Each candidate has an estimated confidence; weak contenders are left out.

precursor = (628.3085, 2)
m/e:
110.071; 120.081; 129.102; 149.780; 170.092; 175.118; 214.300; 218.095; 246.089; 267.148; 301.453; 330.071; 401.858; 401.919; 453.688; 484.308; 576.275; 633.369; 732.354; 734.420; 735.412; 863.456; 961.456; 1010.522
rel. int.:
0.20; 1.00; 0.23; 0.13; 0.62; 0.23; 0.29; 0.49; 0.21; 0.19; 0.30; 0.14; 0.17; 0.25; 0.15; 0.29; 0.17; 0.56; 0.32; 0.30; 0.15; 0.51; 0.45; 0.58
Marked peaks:
m/z 175.118: y1+
m/z 633.369: y5+
m/z 734.420: y6+
m/z 863.456: y7+
m/z 1010.522: y8+
m/z 246.089: b2+
m/z 218.095: a2+
m/z 120.081: immonium F
Peptide call: NMFETPFLTR
Match confidence: 99%
Molecular formula: C57H86N14O16S
Monoisotopic mass: 1254.6067 Da
Share of listed intensity explained: 49%
Backbone bonds with an ion: 5 of 9
Stretches of unproven order: N1-M2, P6-T9

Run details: Organism: Sus scrofa domesticus. Cleaved with trypsin. MS instrument: Q Exactive HF | fragmentation: HCD.